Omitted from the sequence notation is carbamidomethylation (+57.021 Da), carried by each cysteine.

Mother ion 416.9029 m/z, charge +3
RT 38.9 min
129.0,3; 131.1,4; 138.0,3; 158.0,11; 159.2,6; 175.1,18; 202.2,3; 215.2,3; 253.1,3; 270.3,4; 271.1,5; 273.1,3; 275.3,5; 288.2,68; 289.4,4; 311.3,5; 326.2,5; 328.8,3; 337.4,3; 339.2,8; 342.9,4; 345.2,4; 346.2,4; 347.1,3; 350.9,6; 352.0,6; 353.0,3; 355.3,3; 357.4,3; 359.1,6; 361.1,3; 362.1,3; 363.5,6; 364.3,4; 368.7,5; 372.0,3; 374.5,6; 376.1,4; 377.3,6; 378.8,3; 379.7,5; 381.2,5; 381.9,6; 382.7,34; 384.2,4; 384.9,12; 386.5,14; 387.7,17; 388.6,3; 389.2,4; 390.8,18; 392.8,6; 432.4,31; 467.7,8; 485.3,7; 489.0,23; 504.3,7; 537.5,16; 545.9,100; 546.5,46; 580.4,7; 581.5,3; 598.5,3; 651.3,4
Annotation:
273.1 → b3+
275.3 → y2+
382.7 → y6++
386.5 → b4+
432.4 → y7++
485.3 → b5+
489.0 → y8++
504.3 → y4+
545.9 → y9++
598.5 → b6+
651.3 → y5+
Suggested sequence: GTNLVLFNDKK (confidence 99%)
Modified residues: none; Precursor error: -0.4 ppm; Matched intensity: 37%; Bond coverage: 7 of 10; Observed mass: 1247.687 Da

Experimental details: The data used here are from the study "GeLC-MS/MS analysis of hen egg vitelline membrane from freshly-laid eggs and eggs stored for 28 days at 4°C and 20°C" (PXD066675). Species: Gallus gallus. The sample: strain: Lohmann Tradition laying hens; material: egg vitelline membrane; time: 28 days storage; treatment: storage at 4 °C. Digestion: trypsin. Source instrument: LTQ Orbitrap Velos. Fragments were measured at unit resolution, so match them within 0.5 m/z.